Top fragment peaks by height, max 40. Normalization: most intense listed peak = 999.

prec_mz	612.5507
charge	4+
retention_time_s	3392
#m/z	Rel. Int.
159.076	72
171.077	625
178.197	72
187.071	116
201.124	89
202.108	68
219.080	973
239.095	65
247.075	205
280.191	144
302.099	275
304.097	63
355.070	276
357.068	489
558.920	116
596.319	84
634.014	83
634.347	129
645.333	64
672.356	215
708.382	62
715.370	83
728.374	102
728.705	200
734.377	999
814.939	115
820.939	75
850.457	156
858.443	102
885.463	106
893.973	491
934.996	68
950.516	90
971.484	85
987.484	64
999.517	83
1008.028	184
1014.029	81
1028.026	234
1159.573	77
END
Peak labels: 734.377 (y20+++) | 219.080 (a2) | 893.973 (y16++) | 302.099 (int GED) | 672.356 (y18+++) | 247.075 (b2) | 1008.028 (y18++) | 850.457 (y15++) | 634.347 (y17+++ isotope) | 187.071 (int GE) | 814.939 (y14++) | 885.463 (y16-NH3++) | 858.443 (y7) | 950.516 (y17++) | 201.124 (int LS) | 596.319 (y16+++) | 999.517 (y18-NH3++) | 634.014 (y17+++) | 715.370 (y19+++) | 1159.573 (y10) | 159.076 (int SA) | 987.484 (y8) | 645.333 (y5) | 304.097 (b3) | 708.382 (y12++)
Candidate peptides: {"DMGEDLSANVKKTAENVRDNLQ": "99%"}
Chemical formula: C99H167N31O39S | Theoretical neutral mass: 2446.1758 Da | Precursor error: -0.9 ppm | Matched intensity: 65% | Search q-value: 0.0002 | From protein: Uncharacterized protein (LOC112295848, A0A2K1IWY2) | Location: 74-95

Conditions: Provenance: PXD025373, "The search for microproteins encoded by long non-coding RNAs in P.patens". Source species: Physcomitrium patens. Peptidomic mass spectrometry of the moss Physcomitrella patens was used to validate translation of small open reading frames predicted in long non-coding RNAs. Recorded for this sample: material: gametophore; extract: endogenous peptides. The peptides under study were measured in the absence of a protease digestion step. Setup: Q Exactive HF, HCD.